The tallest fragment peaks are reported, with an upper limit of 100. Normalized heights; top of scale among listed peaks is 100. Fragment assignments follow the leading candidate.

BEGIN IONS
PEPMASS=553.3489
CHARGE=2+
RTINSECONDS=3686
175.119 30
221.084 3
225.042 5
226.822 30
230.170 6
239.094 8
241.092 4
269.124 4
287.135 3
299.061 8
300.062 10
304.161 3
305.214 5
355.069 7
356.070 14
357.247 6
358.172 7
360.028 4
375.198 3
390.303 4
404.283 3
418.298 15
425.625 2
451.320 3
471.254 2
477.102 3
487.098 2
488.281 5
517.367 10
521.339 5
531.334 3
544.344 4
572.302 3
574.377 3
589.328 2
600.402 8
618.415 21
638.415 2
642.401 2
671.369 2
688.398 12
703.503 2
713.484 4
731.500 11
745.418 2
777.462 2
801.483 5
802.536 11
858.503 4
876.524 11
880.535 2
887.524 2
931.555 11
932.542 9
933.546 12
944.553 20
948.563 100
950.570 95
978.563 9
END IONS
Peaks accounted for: y1 +R at 175.119, y2 +E at 304.161, y3 +A at 375.198, y4 +L at 488.281, y5 +T at 589.328, y6 +V at 688.398, b1 +(+304.21)-L at 418.298, b2 +V at 517.367, b3 +T at 618.415, b4 +L at 731.500, b5 +A at 802.536, y2-NH3 at 287.135, y3-NH3 at 358.172, y4-NH3 at 471.254, y5-NH3 at 572.302, y6-NH3 at 671.369, b3-H2O at 600.402, b4-H2O at 713.484, a1 at 390.303, a4 at 703.503, precursor-H2O 2+ at 544.344, intact tag at 305.214
Putative peptide: (+304.21)-LVTLAER
Reliability: 0.99
Modifications: a TMTpro tag on the N-terminus; Theoretical neutral mass: 1104.6827 Da; Cleavages seen: 6 of 6; Observed mass: 1104.683 Da; Order not shown by the fragments: none

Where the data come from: Proteolysis: trypsin. Spectrometer: Orbitrap Fusion Lumos.